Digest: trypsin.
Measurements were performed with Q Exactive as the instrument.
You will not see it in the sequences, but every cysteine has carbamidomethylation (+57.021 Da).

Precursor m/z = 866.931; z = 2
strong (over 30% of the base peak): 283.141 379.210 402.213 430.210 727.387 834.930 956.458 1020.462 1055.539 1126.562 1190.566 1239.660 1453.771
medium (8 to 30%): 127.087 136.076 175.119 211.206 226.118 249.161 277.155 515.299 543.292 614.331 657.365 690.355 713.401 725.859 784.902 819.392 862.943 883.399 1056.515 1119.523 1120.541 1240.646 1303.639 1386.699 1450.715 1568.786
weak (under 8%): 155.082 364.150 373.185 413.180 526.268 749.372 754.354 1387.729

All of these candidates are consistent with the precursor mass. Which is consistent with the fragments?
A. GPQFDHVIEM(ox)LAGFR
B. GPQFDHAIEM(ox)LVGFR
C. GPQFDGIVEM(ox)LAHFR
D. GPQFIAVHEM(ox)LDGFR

It's D: GPQFIAVHEM(ox)LDGFR. b and y ion matches: 8 for A, 8 for B, 7 for C and 16 for D.

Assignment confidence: confident
Annotation:
mz,ion
1126.562,y10-CH4SO
379.210,y3
956.458,y8-CH4SO
1190.566,y10
430.210,b4
1020.462,y8
834.930,precursor-CH4SO^2
283.141,b3
402.213,a4
1303.639,y11
515.299,a5
1119.523,y9
175.119,y1
883.399,y7
226.118,PQ internal
127.087,a2
543.292,b5
614.331,b6
690.355,y6-CH4SO
725.859,y12^2
713.401,b7
1450.715,y12
754.354,y6
413.180,b4-NH3
155.082,b2
526.268,b5-NH3
373.185,PQF internal